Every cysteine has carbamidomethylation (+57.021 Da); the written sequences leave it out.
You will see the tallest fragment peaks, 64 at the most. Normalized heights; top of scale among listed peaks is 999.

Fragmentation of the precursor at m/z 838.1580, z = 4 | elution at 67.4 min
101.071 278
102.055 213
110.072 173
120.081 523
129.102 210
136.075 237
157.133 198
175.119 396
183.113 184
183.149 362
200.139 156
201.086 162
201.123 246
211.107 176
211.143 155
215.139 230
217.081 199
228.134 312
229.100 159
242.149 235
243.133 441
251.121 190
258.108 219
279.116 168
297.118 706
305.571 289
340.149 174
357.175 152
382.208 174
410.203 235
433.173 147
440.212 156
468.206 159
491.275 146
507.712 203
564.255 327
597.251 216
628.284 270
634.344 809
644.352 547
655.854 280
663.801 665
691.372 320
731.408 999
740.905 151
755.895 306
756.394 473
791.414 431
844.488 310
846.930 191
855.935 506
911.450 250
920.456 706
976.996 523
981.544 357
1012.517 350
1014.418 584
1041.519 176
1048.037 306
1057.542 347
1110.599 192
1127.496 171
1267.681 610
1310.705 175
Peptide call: (pyro)-QVEQEKCELQAALEEAEASLEHEEGKILR
Probability correct: 0.50
Alternative assignments: (pyro)-QVEQEKCEIQAALEEAEASLEHEEGKILR 0.50
The sequence fits with Ile and with Leu.
Measured neutral mass: 3348.603 Da
Labelled peaks for the leading candidate: 920.456: y16 2+, 663.801: b11 2+, 1014.418: b8, 976.996: y17 2+, 855.935: y15 2+, 756.394: y13 2+ isotope, 243.133: int EL, 791.414: y14 2+, 175.119: y1, 981.544: y8, 1012.517: y18 2+, 564.255: b9 2+, 691.372: y12 2+, 844.488: y7, 755.895: y13 2+, 1048.037: y19 2+, 655.854: y11 2+, 101.071: imm Q, 628.284: b10 2+, 911.450: y16-H2O 2+, 201.123: int SL, 242.149: int LQ, 215.139: int EL-CO, 258.108: int EQ, 597.251: b5, 102.055: imm E, 507.712: b8 2+, 846.930: y15-H2O 2+, 183.113: a2, 211.107: b2, 1310.705: y11, 340.149: b3, 110.072: imm H, 1127.496: b9, 201.086: int EA, 468.206: b4, 440.212: a4, 357.175: int VEQ, 491.275: y8 2+

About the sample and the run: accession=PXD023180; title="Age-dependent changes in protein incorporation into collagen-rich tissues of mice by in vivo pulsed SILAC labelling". Organism of origin: Mus musculus. Experimental condition: treatment: pulsed SILAC heavy lysine diet. The peptides result from digestion with trypsin. Fragmentation type: HCD.